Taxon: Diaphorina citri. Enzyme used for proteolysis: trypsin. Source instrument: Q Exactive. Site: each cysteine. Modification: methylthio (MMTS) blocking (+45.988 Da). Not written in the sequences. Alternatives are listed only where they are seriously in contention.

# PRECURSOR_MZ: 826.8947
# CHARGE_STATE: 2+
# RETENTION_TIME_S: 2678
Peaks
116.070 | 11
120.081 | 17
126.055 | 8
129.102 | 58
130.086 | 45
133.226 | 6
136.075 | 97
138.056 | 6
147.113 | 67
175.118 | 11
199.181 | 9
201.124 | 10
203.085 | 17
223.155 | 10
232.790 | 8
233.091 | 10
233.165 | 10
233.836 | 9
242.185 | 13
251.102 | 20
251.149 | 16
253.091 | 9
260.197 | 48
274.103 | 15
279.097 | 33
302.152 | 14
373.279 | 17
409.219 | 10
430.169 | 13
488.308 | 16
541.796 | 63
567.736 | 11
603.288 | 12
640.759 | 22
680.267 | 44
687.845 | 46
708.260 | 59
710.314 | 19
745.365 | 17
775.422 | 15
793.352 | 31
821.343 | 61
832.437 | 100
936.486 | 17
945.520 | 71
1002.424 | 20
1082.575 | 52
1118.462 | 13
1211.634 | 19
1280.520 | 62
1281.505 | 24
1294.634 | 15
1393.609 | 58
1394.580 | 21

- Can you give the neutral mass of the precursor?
  With 1.00728 as the proton mass, (m/z − 1.00728) × 2 = 1651.775 Da.

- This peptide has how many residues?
  The peptide is 14 residues long.

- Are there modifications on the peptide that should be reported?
  Nope.

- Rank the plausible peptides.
  1. YDYEHLGESADLIK (confidence 99%)

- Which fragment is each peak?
  147.11 y1, 260.20 y2, 373.28 y3, 488.31 y4, 775.42 y7, 832.44 y8, 945.52 y9, 1082.58 y10, 541.80 y10²⁺, 1211.63 y11, 687.85 y12²⁺, 745.37 y13²⁺, 279.10 b2, 708.26 b5, 821.34 b6, 1280.52 b11, 640.76 b11²⁺, 1393.61 b12, 129.10 y1-H2O, 130.09 y1-NH3, 242.19 y2-H2O, 251.10 a2, 680.27 a5, 793.35 a6, 223.16 internal-HL-CO, 251.15 internal-HL, 274.10 internal-GES, 430.17 internal-YEH, 136.08 imm(Y)

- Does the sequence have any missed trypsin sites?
  It has none.